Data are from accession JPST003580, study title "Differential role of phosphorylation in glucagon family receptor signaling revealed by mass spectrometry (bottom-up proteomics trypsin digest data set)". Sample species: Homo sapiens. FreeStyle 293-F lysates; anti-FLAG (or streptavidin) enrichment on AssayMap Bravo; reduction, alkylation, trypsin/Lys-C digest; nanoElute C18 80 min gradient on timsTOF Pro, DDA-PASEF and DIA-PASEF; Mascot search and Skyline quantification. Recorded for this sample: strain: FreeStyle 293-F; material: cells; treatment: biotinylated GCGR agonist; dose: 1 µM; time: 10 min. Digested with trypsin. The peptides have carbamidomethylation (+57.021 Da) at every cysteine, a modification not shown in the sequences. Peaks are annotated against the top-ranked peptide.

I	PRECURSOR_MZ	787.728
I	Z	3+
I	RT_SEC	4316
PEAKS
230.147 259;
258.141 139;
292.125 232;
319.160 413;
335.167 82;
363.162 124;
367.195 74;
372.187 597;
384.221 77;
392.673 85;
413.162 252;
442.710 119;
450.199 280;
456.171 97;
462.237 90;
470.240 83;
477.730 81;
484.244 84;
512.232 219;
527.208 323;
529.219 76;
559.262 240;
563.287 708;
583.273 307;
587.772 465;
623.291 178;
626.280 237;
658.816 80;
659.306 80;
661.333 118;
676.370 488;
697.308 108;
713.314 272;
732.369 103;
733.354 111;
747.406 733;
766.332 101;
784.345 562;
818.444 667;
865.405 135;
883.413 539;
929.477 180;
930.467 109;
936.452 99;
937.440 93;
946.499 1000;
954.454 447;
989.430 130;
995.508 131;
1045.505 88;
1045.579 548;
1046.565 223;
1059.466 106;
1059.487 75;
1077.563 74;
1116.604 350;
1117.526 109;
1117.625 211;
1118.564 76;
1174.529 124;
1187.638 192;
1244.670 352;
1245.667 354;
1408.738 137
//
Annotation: -
Peptide: unknown